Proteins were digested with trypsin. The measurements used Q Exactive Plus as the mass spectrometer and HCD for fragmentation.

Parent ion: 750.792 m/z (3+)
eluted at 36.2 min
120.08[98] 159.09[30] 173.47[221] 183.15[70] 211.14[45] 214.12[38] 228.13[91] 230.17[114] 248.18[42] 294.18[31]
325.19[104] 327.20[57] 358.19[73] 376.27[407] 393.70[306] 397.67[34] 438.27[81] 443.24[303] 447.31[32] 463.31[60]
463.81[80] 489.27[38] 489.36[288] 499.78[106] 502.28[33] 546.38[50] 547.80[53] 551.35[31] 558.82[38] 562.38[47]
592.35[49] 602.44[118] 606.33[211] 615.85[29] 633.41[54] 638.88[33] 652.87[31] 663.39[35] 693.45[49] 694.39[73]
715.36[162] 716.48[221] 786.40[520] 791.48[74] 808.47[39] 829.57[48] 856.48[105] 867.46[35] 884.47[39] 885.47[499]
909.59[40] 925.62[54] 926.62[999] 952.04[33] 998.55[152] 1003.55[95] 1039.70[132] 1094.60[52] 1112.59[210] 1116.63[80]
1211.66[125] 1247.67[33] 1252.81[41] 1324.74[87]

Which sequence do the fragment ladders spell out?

The precursor at m/z 750.792, charge 3+, has a neutral mass of 2249.354 Da.

y ions in order from the C-terminus, measured from water plus a proton (19.018):
y1 376.27: +357.25 = K(+229.16)
y2 489.36: +113.09 = L/I
y3 602.44: +113.08 = L/I
y4 716.48: +114.04 = N
y5 829.57: +113.09 = L/I
y6 926.62: +97.05 = P
y7 1039.70: +113.08 = L/I
y9 1252.81: +213.11 = maybe G + R, or N + V; order not shown
Going from the last y ion to the whole peptide (MH+): 997.55 = a gap, left open

b series (read from the N-terminus; start 1.007, a proton):
b ion 489.27: +488.26 = maybe C(+57.02) + V, or M + Q, after taking off the terminal +229.16; order not shown
b ion 715.36: +226.09 = maybe E + P; order not shown
b ion 786.40: +71.04 = A
b ion 885.47: +99.07 = V
b ion 998.55: +113.08 = L/I
b ion 1112.59: +114.04 = N
b ion 1211.66: +99.07 = V
b ion 1324.74: +113.08 = L/I

Sequence with mass gaps: <gap 488.26><gap 226.09>AVLNVLPLNLLK(tmt). Mass does not tell L from I, so L stands for either.

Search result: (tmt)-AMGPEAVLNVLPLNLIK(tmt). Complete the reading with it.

(tmt)-AMG accounts for the 488.26 gap (calc. 488.262).
PE accounts for the 226.09 gap (calc. 226.095).
Calculated mass 2249.359 Da; observed 2249.354 Da.

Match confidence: near certain, 99%
Peak labels: y6 926.62, b6 786.40, b7 885.47, y1 376.27, y2 489.36, y4 716.48, b9 1112.59, b5 715.36, b8 998.55, y7 1039.70, b10 1211.66, y3 602.44, intact tag 230.17, PLN internal 325.19, LN internal 228.13, b11 1324.74, LPLN internal 438.27, y6²⁺ 463.81, LP-CO internal 183.15, VLN internal 327.20, y5 829.57, LP internal 211.14, y9 1252.81, y6-NH3 909.59, NV internal 214.12, b3 489.27, b7-H2O 867.46, PLNLI internal 551.35